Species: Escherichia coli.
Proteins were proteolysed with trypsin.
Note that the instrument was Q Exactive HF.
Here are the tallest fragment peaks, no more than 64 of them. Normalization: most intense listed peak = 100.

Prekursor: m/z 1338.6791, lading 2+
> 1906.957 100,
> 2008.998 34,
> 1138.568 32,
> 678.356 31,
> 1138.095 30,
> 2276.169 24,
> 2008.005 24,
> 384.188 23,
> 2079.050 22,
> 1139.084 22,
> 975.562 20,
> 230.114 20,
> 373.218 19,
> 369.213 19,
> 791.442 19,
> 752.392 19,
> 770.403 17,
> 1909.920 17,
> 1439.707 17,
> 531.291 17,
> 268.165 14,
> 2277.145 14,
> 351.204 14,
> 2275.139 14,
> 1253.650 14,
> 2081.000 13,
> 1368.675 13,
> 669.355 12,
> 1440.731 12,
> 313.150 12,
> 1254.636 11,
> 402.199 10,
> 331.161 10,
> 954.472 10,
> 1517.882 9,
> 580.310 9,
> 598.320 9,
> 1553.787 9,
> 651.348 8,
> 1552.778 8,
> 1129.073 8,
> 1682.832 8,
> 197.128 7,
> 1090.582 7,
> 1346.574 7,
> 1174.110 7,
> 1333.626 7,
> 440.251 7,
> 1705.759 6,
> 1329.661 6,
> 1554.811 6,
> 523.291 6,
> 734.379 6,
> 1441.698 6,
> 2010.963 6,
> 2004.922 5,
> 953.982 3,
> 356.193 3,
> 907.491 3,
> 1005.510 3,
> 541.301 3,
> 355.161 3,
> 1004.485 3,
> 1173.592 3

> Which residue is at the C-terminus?
R, arginine.

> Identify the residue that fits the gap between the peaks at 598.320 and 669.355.
The spacing of 71.035 matches alanine (A), whose residue mass is 71.037.

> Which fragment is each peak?
373.218 = y3+ +PTR | 531.291 = y5+ +GT | 678.356 = y6+ +F | 791.442 = y7+ +I | 975.562 = y9+ +AI | 1090.582 = y10+ +D | 1253.650 = y11+ +Y | 1368.675 = y12+ +D | 1439.707 = y13+ +A | 1552.778 = y14+ +L | 1906.957 = y17+ +PQE | 953.982 = y17++ | 2008.005 = y18+ +T | 2079.050 = y19+ +A | 2275.139 = y21+ +PV | 1138.095 = y21++ | 1173.592 = y22++ +A | 230.114 = b2+ +TQ | 331.161 = b3+ +T | 402.199 = b4+ +A | 598.320 = b6+ +PV | 669.355 = b7+ +A | 770.403 = b8+ +T | 356.193 = y3-NH3+ | 1129.073 = y21-H2O++ | 313.150 = b3-H2O+ | 384.188 = b4-H2O+ | 580.310 = b6-H2O+ | 651.348 = b7-H2O+ | 752.392 = b8-H2O+ | 1329.661 = parent-H2O++ | 197.128 = int. PV | 268.165 = int. APV | 355.161 = int. PQE | 369.213 = int. TAPV | 1553.787 = y14+ M+1 | 2008.998 = y18+ M+1

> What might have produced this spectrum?
TQTAPVATPQELADYDAIIFGTPTR - confident

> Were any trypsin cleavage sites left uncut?
Missed cleavages: none.

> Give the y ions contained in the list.
y3, y5, y6, y7, y9, y10, y11, y12, y13, y14, y17, y18, y19, y21 and y22.

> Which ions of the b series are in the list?
b2, b3, b4, b6, b7 and b8.

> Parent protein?
NAD(P)H dehydrogenase (quinone) (wrbA, P0A8G6), residues 55 to 79.